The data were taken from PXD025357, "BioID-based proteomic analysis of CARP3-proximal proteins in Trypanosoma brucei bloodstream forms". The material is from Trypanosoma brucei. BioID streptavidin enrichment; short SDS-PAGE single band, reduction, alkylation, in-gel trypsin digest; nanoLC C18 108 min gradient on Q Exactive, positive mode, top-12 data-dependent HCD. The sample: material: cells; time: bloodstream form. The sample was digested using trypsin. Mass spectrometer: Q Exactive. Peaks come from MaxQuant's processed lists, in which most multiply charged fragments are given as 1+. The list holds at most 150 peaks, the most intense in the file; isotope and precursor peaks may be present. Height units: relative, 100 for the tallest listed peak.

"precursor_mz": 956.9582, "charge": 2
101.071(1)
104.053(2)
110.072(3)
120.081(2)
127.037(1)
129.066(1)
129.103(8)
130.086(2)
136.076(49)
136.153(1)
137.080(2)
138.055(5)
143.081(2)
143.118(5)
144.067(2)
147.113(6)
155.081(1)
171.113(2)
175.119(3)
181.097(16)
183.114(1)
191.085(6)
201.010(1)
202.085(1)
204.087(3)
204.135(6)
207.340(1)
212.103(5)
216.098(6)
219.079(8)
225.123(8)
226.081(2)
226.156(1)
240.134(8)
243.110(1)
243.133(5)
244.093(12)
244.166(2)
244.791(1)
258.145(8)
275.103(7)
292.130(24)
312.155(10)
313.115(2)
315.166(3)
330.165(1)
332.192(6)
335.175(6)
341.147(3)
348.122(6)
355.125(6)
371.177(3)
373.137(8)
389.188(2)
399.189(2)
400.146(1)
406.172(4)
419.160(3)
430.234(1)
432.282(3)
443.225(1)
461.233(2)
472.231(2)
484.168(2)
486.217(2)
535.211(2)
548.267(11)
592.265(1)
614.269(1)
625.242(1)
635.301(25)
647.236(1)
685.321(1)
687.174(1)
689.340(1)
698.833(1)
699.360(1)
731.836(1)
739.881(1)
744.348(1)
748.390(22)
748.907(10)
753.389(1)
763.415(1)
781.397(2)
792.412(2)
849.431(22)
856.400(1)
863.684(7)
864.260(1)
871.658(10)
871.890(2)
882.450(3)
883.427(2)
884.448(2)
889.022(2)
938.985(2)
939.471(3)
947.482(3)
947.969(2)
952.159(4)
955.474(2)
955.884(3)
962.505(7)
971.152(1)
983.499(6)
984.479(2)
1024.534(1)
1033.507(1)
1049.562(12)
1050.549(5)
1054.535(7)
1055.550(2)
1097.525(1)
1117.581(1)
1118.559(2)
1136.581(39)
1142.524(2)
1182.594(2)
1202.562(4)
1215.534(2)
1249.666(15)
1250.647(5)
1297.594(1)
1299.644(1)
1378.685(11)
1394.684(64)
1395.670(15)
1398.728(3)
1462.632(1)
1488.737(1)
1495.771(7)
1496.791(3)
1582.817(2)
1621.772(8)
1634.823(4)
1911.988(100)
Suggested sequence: YQNEELSSLTLSSEQGK
Estimated probability: 0.99
Molecular formula: C80H129N21O33 | Precursor mass error: -2.3 ppm | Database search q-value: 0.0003 | Protein: Uncharacterized protein (Tb11.1380, Q4FKA8) | Neutral mass: 1911.902 Da
Peaks accounted for: 136.076 = imm(Y), 1136.581 = y11, 635.301 = y6, 292.130 = b2, 849.431 = y8, 748.390 = y7, 1249.666 = y12, 548.267 = y5, 312.155 = ELS-H2O internal, 129.103 = y1-H2O, 1621.772 = y15, 373.137 = NEE internal, 275.103 = b2-NH3, 962.505 = y9, 204.135 = y2, 332.192 = y3, 147.113 = y1, 355.125 = NEE-H2O internal, 406.172 = b3, 315.166 = y3-NH3, 461.233 = y4, 486.217 = NEEL internal, 1118.559 = y11-H2O, 130.086 = y1-NH3, 535.211 = b4, 137.080 = imm(Y) isotope, 330.165 = ELS internal, 443.225 = y4-H2O, 647.236 = b5-NH3, 101.071 = imm(Q)